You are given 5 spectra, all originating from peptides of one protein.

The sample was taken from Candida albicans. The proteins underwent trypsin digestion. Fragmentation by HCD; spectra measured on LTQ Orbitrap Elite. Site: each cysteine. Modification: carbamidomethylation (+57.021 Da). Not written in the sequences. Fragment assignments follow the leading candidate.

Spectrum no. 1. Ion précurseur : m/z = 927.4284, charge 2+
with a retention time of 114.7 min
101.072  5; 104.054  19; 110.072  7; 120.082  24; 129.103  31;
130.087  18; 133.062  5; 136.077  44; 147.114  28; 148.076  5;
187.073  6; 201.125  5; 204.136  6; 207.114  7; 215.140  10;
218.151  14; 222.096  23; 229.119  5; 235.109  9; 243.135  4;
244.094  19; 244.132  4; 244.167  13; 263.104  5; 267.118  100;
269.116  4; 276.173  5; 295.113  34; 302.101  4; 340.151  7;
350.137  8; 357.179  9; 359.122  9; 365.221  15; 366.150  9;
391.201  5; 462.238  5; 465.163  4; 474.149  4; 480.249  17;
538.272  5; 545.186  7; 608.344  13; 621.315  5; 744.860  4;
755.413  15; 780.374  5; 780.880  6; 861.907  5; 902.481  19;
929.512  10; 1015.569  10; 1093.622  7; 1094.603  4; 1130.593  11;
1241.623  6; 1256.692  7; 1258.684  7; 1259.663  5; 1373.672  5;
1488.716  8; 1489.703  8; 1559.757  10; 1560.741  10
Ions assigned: [(101.072, "immonium Q"), (104.054, "immonium M"), (120.082, "immonium F"), (129.103, "y1-H2O"), (130.087, "y1-NH3"), (136.077, "immonium Y"), (147.114, "y1"), (187.073, "internal-AD"), (201.125, "y2-NH3"), (207.114, "internal-YA-CO"), (218.151, "y2"), (229.119, "internal-DL"), (235.109, "internal-YA"), (244.094, "internal-DQ"), (244.132, "internal-KD"), (263.104, "internal-DF"), (267.118, "a2"), (276.173, "internal-FK"), (295.113, "b2"), (302.101, "internal-ADD"), (350.137, "internal-YAD"), (357.179, "internal-QDL"), (359.122, "internal-DDQ"), (365.221, "y3"), (366.150, "b3"), (391.201, "internal-FKD"), (462.238, "y4-H2O"), (465.163, "internal-YADD"), (474.149, "internal-DDQD"), (480.249, "y4"), (538.272, "internal-FFKD"), (608.344, "y5"), (621.315, "y10-NH3^2+"), (744.860, "y12^2+"), (755.413, "y6"), (780.374, "y13^2+"), (780.880, "y13^2+ M+1"), (861.907, "y14^2+"), (902.481, "y7"), (1015.569, "y8"), (1130.593, "y9"), (1241.623, "y10-NH3"), (1373.672, "y11"), (1488.716, "y12"), (1559.757, "y13")]
Proposed sequence: MYADDQDLFFKDFAK (confidence 99%)

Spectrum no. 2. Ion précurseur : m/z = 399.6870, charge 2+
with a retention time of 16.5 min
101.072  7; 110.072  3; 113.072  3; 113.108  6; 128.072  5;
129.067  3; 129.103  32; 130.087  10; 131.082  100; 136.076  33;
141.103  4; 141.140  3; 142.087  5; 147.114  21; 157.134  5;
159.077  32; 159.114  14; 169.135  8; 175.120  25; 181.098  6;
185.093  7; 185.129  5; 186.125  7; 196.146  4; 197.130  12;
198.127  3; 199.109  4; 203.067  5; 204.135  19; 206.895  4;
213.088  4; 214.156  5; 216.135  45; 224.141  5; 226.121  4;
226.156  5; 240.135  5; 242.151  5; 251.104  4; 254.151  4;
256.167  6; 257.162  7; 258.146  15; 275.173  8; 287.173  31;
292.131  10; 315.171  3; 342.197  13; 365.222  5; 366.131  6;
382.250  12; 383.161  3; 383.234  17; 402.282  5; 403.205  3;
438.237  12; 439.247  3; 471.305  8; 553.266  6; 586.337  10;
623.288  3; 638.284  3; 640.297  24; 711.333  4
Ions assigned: [(101.072, "immonium Q"), (129.103, "y1-H2O"), (130.087, "y1-NH3"), (131.082, "a2"), (136.076, "immonium Y"), (147.114, "y1"), (159.077, "b2"), (257.162, "y2-H2O"), (258.146, "y2-NH3"), (275.173, "y2"), (366.131, "internal-SDY"), (438.237, "y3"), (553.266, "y4"), (640.297, "y5"), (711.333, "y6")]
Proposed sequence: SASDYQK (confidence 99%)

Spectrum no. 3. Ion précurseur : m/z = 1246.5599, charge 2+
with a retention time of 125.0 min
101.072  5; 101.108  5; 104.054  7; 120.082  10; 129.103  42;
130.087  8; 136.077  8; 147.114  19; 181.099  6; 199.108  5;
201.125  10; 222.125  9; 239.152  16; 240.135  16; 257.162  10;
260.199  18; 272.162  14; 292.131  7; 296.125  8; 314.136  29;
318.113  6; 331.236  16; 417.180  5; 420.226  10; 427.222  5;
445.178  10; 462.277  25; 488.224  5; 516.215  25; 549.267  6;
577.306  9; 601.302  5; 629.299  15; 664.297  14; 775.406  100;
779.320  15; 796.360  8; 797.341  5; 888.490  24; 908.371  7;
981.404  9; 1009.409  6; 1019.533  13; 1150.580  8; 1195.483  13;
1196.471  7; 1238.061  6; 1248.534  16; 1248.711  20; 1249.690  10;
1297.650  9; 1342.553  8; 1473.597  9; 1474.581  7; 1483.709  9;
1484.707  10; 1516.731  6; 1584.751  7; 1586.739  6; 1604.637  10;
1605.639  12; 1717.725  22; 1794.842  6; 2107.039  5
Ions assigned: [(101.072, "immonium Q"), (101.108, "a1"), (104.054, "immonium M"), (120.082, "immonium F"), (129.103, "y1-H2O"), (130.087, "y1-NH3"), (136.077, "immonium Y"), (147.114, "y1"), (181.099, "internal-PT-H2O"), (199.108, "internal-PT"), (239.152, "b2-H2O"), (240.135, "b2-NH3"), (257.162, "b2"), (260.199, "y2"), (292.131, "internal-QY"), (296.125, "internal-PTD-H2O"), (314.136, "internal-PTD"), (318.113, "internal-DMA"), (331.236, "y3"), (420.226, "b3"), (427.222, "internal-LPTD"), (445.178, "internal-PTDM"), (462.277, "y4"), (516.215, "internal-PTDMA"), (549.267, "b4"), (577.306, "y5"), (629.299, "internal-PTDMAL"), (664.297, "b5"), (775.406, "y7"), (779.320, "b6"), (888.490, "y8"), (908.371, "b7"), (1009.409, "b8"), (1019.533, "y9"), (1150.580, "y10"), (1195.483, "b10"), (1238.061, "parent-NH3^2+"), (1297.650, "y11"), (1342.553, "b11"), (1473.597, "b12"), (1483.709, "y13"), (1484.707, "y13 M+1"), (1584.751, "y14"), (1604.637, "b13"), (1605.639, "b13 M+1"), (1717.725, "b14")]
Proposed sequence: KQYEDDETGEFMMLPTDMALK (confidence 99%)

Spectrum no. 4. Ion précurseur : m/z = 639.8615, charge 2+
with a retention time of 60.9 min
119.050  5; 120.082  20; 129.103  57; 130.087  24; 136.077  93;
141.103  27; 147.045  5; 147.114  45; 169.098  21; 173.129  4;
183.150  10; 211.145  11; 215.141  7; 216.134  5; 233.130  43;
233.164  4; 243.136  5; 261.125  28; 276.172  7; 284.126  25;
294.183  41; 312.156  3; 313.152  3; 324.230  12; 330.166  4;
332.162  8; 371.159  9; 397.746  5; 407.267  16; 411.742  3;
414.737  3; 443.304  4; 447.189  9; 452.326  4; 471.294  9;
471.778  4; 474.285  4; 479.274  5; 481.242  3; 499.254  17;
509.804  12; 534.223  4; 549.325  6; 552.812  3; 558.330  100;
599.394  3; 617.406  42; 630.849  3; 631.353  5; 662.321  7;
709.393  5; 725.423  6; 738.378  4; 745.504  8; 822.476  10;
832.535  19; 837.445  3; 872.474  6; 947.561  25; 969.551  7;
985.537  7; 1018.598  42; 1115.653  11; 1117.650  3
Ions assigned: [(120.082, "immonium F"), (129.103, "y1-H2O"), (130.087, "y1-NH3"), (136.077, "immonium Y"), (141.103, "internal-PA-CO"), (147.114, "y1"), (169.098, "internal-PA"), (183.150, "internal-PI-CO"), (211.145, "internal-PI"), (216.134, "internal-SK"), (233.130, "a2"), (261.125, "b2"), (276.172, "y2-H2O"), (284.126, "internal-PAD"), (294.183, "y2"), (324.230, "internal-PIL"), (332.162, "b3"), (371.159, "internal-PADS"), (407.267, "y3"), (447.189, "b4"), (452.326, "internal-KPIL"), (474.285, "y8^2+"), (499.254, "internal-PADSK"), (509.804, "y9^2+"), (534.223, "b5"), (549.325, "y10-H2O^2+"), (558.330, "y10^2+"), (617.406, "y5"), (631.353, "parent-NH3^2+"), (662.321, "b6"), (745.504, "y6"), (832.535, "y7"), (947.561, "y8"), (985.537, "b9"), (1018.598, "y9"), (1115.653, "y10")]
Proposed sequence: YPADSKPILFK (confidence 99%)

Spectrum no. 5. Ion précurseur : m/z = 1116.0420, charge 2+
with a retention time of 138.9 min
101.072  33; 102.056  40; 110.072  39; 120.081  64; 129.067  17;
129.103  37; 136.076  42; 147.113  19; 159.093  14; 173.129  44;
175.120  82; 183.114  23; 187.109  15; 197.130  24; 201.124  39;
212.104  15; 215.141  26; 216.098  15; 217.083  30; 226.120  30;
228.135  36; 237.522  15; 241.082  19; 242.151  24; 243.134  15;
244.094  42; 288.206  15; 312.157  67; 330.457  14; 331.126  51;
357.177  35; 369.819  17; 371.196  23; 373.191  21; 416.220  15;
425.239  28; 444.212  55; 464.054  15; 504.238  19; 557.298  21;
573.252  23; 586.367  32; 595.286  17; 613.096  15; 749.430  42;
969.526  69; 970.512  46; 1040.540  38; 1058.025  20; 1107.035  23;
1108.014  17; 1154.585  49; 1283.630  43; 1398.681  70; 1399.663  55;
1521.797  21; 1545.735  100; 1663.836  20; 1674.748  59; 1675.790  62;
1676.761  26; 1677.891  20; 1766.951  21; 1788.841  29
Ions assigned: [(101.072, "immonium Q"), (102.056, "immonium E"), (120.081, "immonium F"), (129.067, "internal-AG"), (136.076, "immonium Y"), (173.129, "a2"), (175.120, "y1"), (183.114, "b2-H2O"), (201.124, "b2"), (215.141, "internal-LE-CO"), (216.098, "internal-EN-CO"), (217.083, "internal-SE"), (228.135, "internal-NL"), (242.151, "internal-QL"), (243.134, "internal-LE"), (244.094, "internal-EN"), (288.206, "y2"), (312.157, "b3-H2O"), (331.126, "internal-SEN"), (357.177, "internal-ENL"), (444.212, "b4"), (557.298, "b5"), (586.367, "y5"), (749.430, "y6"), (969.526, "y8"), (1040.540, "y9"), (1107.035, "parent-H2O^2+"), (1154.585, "y10"), (1283.630, "y11"), (1398.681, "y12"), (1545.735, "y13"), (1674.748, "y14")]
Proposed sequence: ISENLEFDENAGYYGQLLR (confidence 99%)

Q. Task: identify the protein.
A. Cytochrome c peroxidase, mitochondrial (CCP1, Q5AEN1).

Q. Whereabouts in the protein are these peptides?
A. SASDYQK (86-92), ISENLEFDENAGYYGQLLR (101-119), KQYEDDETGEFMMLPTDMALK (291-311), MYADDQDLFFKDFAK (322-336), YPADSKPILFK (348-358).

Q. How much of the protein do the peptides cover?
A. 73 of the 366 residues, or 20%.